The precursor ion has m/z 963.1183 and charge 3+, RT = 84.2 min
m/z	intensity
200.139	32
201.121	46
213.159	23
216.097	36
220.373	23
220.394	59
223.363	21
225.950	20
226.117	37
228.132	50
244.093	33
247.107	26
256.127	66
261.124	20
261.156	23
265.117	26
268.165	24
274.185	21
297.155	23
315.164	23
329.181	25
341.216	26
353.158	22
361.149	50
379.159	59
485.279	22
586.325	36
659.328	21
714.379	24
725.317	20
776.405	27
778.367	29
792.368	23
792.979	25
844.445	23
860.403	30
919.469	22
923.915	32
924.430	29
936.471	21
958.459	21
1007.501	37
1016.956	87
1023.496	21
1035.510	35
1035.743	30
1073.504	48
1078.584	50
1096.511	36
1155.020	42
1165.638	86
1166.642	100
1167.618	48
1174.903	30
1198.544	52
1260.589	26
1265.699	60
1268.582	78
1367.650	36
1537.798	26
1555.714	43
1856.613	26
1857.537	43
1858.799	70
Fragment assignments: y2 (274.185), y7 (844.445), y8 (1007.501), y9 (1078.584), y11 (1268.582), y12 (1367.650), y14 (1555.714), y14(2+) (778.367), y17(2+) (923.915), y19(2+) (1016.956), y20(2+) (1073.504), y21(2+) (1155.020), y22(2+) (1198.544), b2 (265.117), b3 (379.159), b2-H2O (247.107), b3-H2O (361.149), b6-NH3 (725.317), b9-H2O (1023.496), internal GEG (244.093), internal NLS-H2O (297.155), internal NLS (315.164), internal TNL (329.181)
Proposed peptide: YTNLSYIGEGAYGMVCSAYDNVNKVR
ID confidence: high
Also possible: none close
Modified residues: none | Monoisotopic mass: 2886.3317 Da | Precursor mass error: +0.5 ppm | Cleavages seen: 14 of 25 | From protein: Mitogen-activated protein kinase 1 (MAPK1, P28482) | Residues: 25-50 | Taxon: Homo sapiens | Measured neutral mass: 2886.333 Da | Order not shown by the fragments: Y1-T2, G8-E9, G10-Y12, G13-M14, C16-S17, D20-K24, V25-R26

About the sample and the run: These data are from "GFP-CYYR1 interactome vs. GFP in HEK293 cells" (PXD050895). Sampled organism(s): Homo sapiens. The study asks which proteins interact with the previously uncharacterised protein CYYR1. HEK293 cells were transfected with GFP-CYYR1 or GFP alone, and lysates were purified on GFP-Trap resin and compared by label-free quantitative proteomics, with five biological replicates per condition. The sample: strain: HEK293; material: cell lysate; extract: GFP-Trap affinity pull-down. The protease here was trypsin. Fragmentation: HCD; instrument: Q Exactive HF-X.